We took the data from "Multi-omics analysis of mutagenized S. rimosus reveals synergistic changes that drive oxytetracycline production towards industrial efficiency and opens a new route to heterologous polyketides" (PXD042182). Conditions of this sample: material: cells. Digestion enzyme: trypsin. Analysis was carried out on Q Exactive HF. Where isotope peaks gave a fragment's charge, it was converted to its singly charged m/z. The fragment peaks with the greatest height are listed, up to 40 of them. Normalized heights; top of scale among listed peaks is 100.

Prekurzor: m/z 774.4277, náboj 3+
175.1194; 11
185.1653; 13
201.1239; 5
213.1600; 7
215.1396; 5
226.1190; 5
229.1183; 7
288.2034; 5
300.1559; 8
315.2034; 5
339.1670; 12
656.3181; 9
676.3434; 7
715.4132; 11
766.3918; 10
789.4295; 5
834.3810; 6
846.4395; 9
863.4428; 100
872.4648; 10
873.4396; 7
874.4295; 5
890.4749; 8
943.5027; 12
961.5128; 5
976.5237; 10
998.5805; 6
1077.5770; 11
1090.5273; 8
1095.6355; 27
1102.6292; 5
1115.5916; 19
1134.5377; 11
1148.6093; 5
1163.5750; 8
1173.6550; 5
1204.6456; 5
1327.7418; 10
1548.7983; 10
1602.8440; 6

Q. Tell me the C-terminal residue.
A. Residue: arginine (R).

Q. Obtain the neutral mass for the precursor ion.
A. A neutral mass of 2320.261 Da follows from (m/z − 1.00728) × 3.

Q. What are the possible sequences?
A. LVPVHVQDLTAATIPYWELR (prob. 0.99)

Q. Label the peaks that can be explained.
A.
y(1)	175.12
a(2)	185.17
DL-CO internal	201.12
b(2)	213.16
LT internal	215.14
DL internal	229.12
y(2)	288.20
PVHVQD internal	676.34
y(5)	766.39
y(6)	863.44
y(7)	976.52
y(8)	1077.58
b(10)	1102.63
y(9)	1148.61
b(11)	1173.66
b(13)-H2O	1327.74
y(13)	1548.80